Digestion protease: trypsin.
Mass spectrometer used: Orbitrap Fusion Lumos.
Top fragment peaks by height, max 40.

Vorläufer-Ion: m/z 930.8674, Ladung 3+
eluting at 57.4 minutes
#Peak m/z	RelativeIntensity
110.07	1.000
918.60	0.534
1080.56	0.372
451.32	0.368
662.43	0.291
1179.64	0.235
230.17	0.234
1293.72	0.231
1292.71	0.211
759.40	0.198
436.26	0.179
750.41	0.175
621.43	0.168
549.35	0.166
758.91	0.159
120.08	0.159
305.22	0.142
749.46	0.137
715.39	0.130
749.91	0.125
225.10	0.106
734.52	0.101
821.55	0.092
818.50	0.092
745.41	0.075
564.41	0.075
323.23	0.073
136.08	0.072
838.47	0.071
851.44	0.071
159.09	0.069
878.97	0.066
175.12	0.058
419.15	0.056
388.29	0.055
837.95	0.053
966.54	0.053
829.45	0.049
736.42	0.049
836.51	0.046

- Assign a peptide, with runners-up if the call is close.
  [+304.2071]-MLISSEDVLHSWAVPSLGLK[+304.2071] 0.99

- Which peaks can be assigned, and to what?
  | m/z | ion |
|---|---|
| 110.07 | imm. H |
| 918.60 | y6 |
| 1080.56 | b7 |
| 451.32 | y1 |
| 662.43 | b3 |
| 1179.64 | b8 |
| 1293.72 | b9 iso1 |
| 1292.71 | b9 |
| 436.26 | b1 |
| 750.41 | b11-H2O++ iso1 |
| 621.43 | y3 |
| 549.35 | b2 |
| 758.91 | b11++ |
| 305.22 | intact tag |
| 749.46 | b4 |
| 715.39 | b10++ |
| 749.91 | b11-H2O++ |
| 225.10 | internal HS |
| 734.52 | y4 |
| 821.55 | y5 |
| 564.41 | y2 |
| 159.09 | imm. W |

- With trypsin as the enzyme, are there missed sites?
  None present.